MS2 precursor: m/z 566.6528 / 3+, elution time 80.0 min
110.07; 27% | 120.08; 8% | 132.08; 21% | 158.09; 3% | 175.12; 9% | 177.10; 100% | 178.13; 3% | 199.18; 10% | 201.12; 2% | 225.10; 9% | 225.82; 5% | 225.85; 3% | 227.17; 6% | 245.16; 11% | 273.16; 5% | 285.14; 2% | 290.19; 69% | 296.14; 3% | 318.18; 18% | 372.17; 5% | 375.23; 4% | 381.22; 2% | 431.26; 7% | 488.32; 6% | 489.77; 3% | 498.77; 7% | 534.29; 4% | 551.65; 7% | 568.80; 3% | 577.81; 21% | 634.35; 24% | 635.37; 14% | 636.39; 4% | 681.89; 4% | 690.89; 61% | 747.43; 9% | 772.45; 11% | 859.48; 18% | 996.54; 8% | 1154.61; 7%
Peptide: [Carbamidomethyl]-FLLLSAHSHFISLR (0.85)
Modified residues: carbamidomethylation on the N-terminus | Molecular formula: C80H124N22O19 | Error: -2.8 ppm | Backbone bonds with an ion: 11 of 13 | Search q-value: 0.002 | Protein: AT-rich interactive domain-containing protein 2 (ARID2, Q68CP9) | Organism: Homo sapiens | Observed mass: 1696.937 Da | Order taken from the database: H9-F10, S12-L13
Fragment annotation:
imm H: 110.07
imm F: 120.08
y1-NH3: 158.09
y1: 175.12
a1: 177.10
int(LL-CO): 199.18
int(LS): 201.12
int(HS): 225.10
int(LL): 227.17
int(HF): 285.14
a2: 290.19
int(SAH): 296.14
b2: 318.18
int(SHF): 372.17
y3: 375.23
b3: 431.26
y4: 488.32
y8-H2O++: 489.77
y8++: 498.77
y9++: 534.29
y10-H2O++: 568.80
y10++: 577.81
y11++: 634.35
y12-H2O++: 681.89
y12++: 690.89
y13++: 747.43
y6: 772.45
y7: 859.48
y8: 996.54
y10: 1154.61

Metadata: The biological material was derived from Homo sapiens. Experimental condition: strain: Expi293F; material: purified recombinant PBAF complex bound to acetylated nucleosome; treatment: DSS cross-linking with ADP-BeF3. The digestion used trypsin. Fragment spectra were generated by HCD and measured on Q Exactive.